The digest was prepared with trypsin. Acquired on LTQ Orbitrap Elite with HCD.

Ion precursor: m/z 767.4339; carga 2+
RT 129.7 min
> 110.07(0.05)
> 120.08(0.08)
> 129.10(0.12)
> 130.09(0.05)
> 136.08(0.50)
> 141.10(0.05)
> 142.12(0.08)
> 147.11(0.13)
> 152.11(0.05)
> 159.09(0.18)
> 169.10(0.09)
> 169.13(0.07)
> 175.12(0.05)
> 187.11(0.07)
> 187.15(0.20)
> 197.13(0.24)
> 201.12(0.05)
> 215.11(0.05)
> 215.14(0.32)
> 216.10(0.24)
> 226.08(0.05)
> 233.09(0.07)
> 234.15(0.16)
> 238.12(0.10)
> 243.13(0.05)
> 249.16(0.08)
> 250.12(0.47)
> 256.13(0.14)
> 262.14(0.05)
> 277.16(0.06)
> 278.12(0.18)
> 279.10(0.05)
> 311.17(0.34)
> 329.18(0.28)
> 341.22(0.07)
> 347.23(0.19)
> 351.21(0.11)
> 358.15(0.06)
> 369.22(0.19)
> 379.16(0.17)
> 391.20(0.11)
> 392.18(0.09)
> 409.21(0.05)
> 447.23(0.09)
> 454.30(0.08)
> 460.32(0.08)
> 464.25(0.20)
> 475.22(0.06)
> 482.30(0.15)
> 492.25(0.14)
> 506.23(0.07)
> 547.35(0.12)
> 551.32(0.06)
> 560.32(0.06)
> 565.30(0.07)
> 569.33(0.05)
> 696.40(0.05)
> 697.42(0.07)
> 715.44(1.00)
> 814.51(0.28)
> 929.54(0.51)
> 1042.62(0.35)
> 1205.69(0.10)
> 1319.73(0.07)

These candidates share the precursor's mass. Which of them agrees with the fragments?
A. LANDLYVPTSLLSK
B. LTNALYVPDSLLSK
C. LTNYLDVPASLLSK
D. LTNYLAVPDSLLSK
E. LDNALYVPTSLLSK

C, namely LTNYLDVPASLLSK.

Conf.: 99%
Peaks accounted for: 129.10 (y1-H2O), 130.09 (y1-NH3), 136.08 (imm(Y)), 141.10 (internal PA-CO), 147.11 (y1), 169.10 (internal PA), 187.15 (a2), 197.13 (b2-H2O), 201.12 (internal SL), 215.14 (b2), 216.10 (internal TN), 234.15 (y2), 238.12 (internal PAS-H2O), 249.16 (internal YL-CO), 250.12 (internal NY-CO), 256.13 (internal PAS), 277.16 (internal YL), 278.12 (internal NY), 311.17 (b3-H2O), 329.18 (b3), 347.23 (y3), 369.22 (internal PASL), 379.16 (internal TNY), 391.20 (internal NYL), 392.18 (internal YLD), 460.32 (y4), 464.25 (a4), 475.22 (b4-NH3), 482.30 (internal PASLL), 492.25 (b4), 506.23 (internal NYLD), 547.35 (y5), 569.33 (internal PASLLS), 697.42 (y7-H2O), 715.44 (y7), 814.51 (y8), 929.54 (y9), 1042.62 (y10), 1205.69 (y11), 1319.73 (y12)